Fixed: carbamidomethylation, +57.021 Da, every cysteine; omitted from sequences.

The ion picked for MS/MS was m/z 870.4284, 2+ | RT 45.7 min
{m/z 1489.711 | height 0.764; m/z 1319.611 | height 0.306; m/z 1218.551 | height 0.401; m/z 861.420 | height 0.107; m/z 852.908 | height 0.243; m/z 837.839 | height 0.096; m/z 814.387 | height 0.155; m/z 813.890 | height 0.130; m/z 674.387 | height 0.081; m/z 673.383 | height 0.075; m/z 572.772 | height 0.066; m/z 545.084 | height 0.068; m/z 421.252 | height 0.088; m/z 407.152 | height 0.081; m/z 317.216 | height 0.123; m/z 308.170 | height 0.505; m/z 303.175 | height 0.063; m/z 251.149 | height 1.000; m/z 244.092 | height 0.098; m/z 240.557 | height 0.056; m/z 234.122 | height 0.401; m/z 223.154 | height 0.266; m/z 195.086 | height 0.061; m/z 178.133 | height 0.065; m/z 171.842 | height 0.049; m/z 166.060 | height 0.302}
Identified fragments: 195.086 internal-HG, 223.154 a2, 244.092 internal-EN, 251.149 b2, 308.170 b3, 317.216 y3, 421.252 b4, 674.387 y6, 813.890 y15²⁺, 814.387 y15²⁺+i, 861.420 parent-H2O²⁺, 1218.551 y11, 1319.611 y12, 1489.711 y14
Best hit: LHGLTGENEDQTQGIK (confidence 0.90)
Molecular formula: C72H118N22O28; Monoisotopic mass: 1738.8486 Da; Error: -3.6 ppm; Residues the ladder does not order: G6-D10, Q11-Q13, G14-K16

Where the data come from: Proteolysis was carried out with trypsin. Setup: Q Exactive, HCD.